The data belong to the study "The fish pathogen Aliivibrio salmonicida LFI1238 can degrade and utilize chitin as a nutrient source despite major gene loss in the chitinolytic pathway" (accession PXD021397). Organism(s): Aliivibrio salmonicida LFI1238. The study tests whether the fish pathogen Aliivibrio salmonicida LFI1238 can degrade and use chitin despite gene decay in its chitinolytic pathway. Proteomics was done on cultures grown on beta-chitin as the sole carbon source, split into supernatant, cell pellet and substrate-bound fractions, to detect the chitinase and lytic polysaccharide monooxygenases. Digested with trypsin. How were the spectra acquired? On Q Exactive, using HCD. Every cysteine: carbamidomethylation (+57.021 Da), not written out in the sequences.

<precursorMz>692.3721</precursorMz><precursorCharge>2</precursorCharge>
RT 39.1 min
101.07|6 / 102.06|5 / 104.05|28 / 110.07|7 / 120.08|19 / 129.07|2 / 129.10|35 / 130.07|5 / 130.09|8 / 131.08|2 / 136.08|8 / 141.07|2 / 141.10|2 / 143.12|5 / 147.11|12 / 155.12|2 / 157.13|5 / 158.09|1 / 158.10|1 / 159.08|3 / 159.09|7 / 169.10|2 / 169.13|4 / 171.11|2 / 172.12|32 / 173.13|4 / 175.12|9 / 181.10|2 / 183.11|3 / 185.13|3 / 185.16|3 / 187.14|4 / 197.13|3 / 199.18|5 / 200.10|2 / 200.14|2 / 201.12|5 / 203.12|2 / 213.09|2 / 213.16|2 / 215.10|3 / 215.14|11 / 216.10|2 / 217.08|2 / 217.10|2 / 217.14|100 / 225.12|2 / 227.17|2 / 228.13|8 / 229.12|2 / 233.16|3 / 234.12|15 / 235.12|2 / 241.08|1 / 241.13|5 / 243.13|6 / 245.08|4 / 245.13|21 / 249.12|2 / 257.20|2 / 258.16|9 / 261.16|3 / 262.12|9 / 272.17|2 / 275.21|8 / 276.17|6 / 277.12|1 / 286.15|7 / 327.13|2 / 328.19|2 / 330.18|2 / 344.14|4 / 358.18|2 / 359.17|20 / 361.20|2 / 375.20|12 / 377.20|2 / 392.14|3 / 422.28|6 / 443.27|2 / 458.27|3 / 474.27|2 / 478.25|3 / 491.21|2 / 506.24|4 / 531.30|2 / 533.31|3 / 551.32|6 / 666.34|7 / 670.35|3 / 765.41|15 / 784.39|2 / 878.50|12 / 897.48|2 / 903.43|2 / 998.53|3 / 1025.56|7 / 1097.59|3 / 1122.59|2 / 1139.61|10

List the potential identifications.
MINFLVDEFKK [0.99]

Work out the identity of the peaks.
a2 (217.14), y1-H2O (129.10), M immonium (104.05), b2 (245.13), b3 (359.17), F immonium (120.08), internal NF-CO (234.12), y6 (765.41), y1 (147.11), y7 (878.50), internal INF (375.20), y9 (1139.61), internal NF (262.12), internal IN (228.13), y2 (275.21), y1-NH3 (130.09), y5 (666.34), y8 (1025.56), internal FK (276.17), y4 (551.32), y3 (422.28), E immonium (102.06), b4 (506.24), internal DE (245.08), internal VDE (344.14), internal LV-CO (185.16), a4 (478.25), internal DEF (392.14), internal VD (215.10), internal FL (261.16), internal FL-CO (233.16), y4-H2O (533.31), y9-NH3 (1122.59), internal NFLV (474.27), internal IN-CO (200.14), internal DE-CO (217.08), internal LV (213.16), internal VDEF (491.21), y2-H2O (257.20), internal EF-CO (249.12), internal LVD (328.19), internal EF (277.12)

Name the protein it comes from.
Chaperone protein DnaK (dnaK, B6EKA1), residues 235 to 245.